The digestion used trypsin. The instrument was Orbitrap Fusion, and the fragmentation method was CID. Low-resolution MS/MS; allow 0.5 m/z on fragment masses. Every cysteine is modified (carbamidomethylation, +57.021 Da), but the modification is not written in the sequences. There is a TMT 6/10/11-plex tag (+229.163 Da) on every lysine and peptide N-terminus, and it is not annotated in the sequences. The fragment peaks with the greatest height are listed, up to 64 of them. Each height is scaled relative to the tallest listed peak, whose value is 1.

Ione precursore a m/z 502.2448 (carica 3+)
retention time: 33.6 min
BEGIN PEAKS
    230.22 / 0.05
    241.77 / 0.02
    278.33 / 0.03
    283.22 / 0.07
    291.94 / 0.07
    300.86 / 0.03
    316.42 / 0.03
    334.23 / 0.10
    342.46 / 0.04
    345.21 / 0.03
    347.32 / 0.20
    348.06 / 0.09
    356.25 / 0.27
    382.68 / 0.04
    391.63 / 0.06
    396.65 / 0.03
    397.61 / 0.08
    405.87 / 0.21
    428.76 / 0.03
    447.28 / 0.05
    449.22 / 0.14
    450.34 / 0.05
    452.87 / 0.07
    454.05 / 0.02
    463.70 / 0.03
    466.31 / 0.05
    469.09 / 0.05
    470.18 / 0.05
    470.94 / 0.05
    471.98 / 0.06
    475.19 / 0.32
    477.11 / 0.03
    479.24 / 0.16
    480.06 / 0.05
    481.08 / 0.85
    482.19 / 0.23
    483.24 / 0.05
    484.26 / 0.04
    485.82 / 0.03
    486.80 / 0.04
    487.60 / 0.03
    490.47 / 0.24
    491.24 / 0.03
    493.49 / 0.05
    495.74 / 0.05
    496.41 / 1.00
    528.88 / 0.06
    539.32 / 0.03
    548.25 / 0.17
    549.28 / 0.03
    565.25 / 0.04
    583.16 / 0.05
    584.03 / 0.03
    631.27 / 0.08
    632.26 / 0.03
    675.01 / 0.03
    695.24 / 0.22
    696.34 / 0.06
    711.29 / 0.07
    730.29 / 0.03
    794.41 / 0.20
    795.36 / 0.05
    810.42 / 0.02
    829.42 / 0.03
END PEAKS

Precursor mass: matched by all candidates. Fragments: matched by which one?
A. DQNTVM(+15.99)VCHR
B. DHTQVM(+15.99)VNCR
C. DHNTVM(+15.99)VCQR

Candidate B. Looking at matched b and y ions, we get 2 for A, 17 for B and 5 for C.

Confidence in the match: almost certain
Peak labels: {"496.41": "precursor-18^3", "356.25": "b(4)^2", "695.24": "y(5)", "405.87": "b(5)^2", "794.41": "y(6)", "548.25": "y(4)", "479.24": "b(6)^2", "449.22": "y(3)", "348.06": "y(5)^2", "397.61": "y(6)^2", "711.29": "b(4)", "696.34": "y(5) iso1", "450.34": "y(3) iso1", "795.36": "y(6) iso1", "565.25": "b(3)-18", "549.28": "y(4) iso1", "345.21": "b(1)", "810.42": "b(5)"}